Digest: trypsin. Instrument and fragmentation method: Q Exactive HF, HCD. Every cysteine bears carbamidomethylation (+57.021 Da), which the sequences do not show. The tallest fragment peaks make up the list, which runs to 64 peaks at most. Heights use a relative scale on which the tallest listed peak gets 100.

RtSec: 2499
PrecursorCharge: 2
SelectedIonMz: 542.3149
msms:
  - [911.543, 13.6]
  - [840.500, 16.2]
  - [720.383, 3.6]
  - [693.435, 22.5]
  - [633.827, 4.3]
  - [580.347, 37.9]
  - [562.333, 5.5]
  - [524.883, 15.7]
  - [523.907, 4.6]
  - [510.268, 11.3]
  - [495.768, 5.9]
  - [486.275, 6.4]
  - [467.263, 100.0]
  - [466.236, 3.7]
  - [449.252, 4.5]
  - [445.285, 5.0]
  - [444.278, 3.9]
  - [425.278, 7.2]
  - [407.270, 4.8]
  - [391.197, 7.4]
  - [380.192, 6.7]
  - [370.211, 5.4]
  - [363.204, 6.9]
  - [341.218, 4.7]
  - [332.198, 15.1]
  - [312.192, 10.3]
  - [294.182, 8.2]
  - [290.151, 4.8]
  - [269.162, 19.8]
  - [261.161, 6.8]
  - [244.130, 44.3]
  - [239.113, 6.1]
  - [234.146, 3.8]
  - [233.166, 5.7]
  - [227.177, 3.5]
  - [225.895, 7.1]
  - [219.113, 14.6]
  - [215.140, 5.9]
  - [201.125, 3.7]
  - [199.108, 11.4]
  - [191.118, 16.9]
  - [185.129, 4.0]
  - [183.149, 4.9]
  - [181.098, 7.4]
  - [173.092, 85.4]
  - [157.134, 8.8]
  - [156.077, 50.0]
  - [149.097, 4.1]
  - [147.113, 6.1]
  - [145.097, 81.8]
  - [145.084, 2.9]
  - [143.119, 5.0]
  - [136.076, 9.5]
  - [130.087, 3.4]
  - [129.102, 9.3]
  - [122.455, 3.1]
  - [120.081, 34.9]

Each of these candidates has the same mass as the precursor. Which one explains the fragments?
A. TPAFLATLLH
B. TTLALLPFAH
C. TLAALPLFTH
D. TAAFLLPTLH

D, namely TAAFLLPTLH. Matched b and y ion counts: 3 for A, 1 for B, 2 for C and 11 for D.

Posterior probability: 99%
Assignments:
mz,ion
156.08,y1
269.16,y2
370.21,y3
467.26,y4
580.35,y5
693.44,y6
840.50,y7
911.54,y8
173.09,b2
244.13,b3
391.20,b4
449.25,y4-H2O
562.33,y5-H2O
486.28,b5-H2O
145.10,a2
363.20,a4
181.10,int(PT-H2O)
191.12,int(AF-CO)
199.11,int(PT)
215.14,int(TL)
219.11,int(AF)
227.18,int(LL)
233.17,int(FL-CO)
261.16,int(FL)
290.15,int(AAF)
294.18,int(LPT-H2O)
312.19,int(LPT)
332.20,int(AFL)
425.28,int(LLPT)
445.29,int(AFLL)
120.08,Imm-F